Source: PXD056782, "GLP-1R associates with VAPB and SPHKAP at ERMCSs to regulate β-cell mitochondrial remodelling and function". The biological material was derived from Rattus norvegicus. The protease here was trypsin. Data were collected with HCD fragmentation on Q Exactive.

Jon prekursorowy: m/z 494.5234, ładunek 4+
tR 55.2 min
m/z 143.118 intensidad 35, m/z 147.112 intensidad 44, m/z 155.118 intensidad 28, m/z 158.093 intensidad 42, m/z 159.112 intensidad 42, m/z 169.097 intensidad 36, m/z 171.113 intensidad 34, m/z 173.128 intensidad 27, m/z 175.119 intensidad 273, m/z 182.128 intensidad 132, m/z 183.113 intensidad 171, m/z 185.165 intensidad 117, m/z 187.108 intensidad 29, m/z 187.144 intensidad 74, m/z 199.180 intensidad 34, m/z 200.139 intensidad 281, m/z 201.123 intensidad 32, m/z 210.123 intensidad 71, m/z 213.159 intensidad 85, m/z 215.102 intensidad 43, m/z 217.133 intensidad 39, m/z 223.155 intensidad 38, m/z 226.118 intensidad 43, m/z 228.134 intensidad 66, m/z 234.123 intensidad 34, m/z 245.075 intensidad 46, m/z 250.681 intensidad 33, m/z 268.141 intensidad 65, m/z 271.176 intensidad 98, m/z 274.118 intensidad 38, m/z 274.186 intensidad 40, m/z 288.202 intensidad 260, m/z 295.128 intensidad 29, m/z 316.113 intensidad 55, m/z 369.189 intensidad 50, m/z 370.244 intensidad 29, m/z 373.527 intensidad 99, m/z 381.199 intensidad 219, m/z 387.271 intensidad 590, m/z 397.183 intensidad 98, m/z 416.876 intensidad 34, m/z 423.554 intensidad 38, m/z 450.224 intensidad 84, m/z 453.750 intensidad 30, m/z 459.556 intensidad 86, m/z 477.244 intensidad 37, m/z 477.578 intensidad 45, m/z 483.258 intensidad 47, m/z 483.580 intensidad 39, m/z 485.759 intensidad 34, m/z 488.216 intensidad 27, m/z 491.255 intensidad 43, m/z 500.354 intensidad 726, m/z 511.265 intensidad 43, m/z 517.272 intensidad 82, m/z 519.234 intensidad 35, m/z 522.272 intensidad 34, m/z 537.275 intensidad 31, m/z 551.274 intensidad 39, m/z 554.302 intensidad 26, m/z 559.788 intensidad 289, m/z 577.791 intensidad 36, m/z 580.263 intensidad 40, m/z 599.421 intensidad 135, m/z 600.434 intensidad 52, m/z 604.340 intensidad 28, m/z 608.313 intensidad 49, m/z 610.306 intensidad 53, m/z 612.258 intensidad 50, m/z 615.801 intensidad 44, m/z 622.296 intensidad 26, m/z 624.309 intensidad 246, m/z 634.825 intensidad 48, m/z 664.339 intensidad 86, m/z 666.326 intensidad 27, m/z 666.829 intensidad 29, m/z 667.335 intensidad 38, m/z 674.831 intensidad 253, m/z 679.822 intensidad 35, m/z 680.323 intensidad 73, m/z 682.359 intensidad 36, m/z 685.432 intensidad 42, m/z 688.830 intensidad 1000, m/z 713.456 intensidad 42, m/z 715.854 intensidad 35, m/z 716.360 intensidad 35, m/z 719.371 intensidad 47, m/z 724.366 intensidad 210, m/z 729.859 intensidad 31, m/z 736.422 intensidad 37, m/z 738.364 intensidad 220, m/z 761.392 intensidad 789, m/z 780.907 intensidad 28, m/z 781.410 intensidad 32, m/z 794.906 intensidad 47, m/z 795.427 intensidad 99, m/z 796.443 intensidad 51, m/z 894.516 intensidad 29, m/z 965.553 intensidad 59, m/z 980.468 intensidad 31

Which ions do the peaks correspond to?
158.09  y1-NH3
175.12  y1
185.17  internal-VL-CO
213.16  internal-VL
226.12  internal-PQ
245.08  internal-DE
250.68  y4++
268.14  b2
271.18  y2-NH3
288.20  y2
369.19  a3
370.24  y3-NH3
373.53  b9+++
387.27  y3
397.18  b3
453.75  b7++
459.56  b11+++
483.26  internal-EPQK
500.35  y4
511.27  internal-REPQ
551.27  b9-NH3++
559.79  b9++
599.42  y5
604.34  y10-H2O++
615.80  b10-NH3++
622.30  b5
624.31  b10++
679.82  b11-H2O++
680.32  b11-NH3++
688.83  b11++
738.36  b12++
794.91  b13++

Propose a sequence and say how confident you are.
(-17.03)-QREPQKRPDEEVLVLR
Probability correct: 99%

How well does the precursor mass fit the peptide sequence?
The deviation from the calculated m/z of 494.5234 is -0.1 ppm.

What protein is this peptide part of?
Eukaryotic translation initiation factor 5B (Eif5b, B2GUV7), residues 270 to 285 (shared; other genes: 1).

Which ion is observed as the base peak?
The annotation at m/z 688.830 is b11++, which stands for the first 11 residues (QREPQKRPDEE), charge 2+.